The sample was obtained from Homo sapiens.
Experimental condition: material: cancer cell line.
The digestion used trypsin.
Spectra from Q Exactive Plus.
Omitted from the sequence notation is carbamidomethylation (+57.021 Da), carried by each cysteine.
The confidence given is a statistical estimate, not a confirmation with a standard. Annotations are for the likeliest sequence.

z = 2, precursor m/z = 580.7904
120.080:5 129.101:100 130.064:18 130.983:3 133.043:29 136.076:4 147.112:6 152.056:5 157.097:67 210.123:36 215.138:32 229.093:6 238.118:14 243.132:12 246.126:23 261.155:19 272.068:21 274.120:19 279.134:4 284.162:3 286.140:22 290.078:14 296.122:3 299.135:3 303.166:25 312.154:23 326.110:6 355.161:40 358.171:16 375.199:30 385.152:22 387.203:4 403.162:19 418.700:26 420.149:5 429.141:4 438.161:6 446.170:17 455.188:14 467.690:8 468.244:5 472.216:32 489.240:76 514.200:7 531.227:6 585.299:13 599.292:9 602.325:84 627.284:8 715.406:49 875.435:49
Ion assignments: {"147.112": "y(1) +K", "261.155": "y(2) +N", "375.199": "y(3) +N", "489.240": "y(4) +N", "602.325": "y(5) +L", "715.406": "y(6) +L", "875.435": "y(7) +C", "157.097": "b(1) +[+43.0058]-L", "286.140": "b(2) +E", "446.170": "b(3) +C", "358.171": "y(3)-NH3", "472.216": "y(4)-NH3", "585.299": "y(5)-NH3", "129.101": "a(1)", "229.093": "internal NN", "246.126": "internal CL-CO", "272.068": "internal EC-H2O", "274.120": "internal CL", "290.078": "internal EC", "385.152": "internal ECL-H2O", "387.203": "internal CLL", "403.162": "internal ECL", "133.043": "imm(C(cam))"}
Assignment: [+43.0058]-LECLLNNNK
Chance of being right: 90%
Lower-ranked matches: nothing close
Modifications: carbamylation on the N-terminus | Formula: C47H81N15O17S | Bonds covered: 8 of 8 | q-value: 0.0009 | Source protein: DDB1- and CUL4-associated factor 7 (DCAF7, P61962) | Position in protein: 107-115 | Order not fixed by the main ion series: none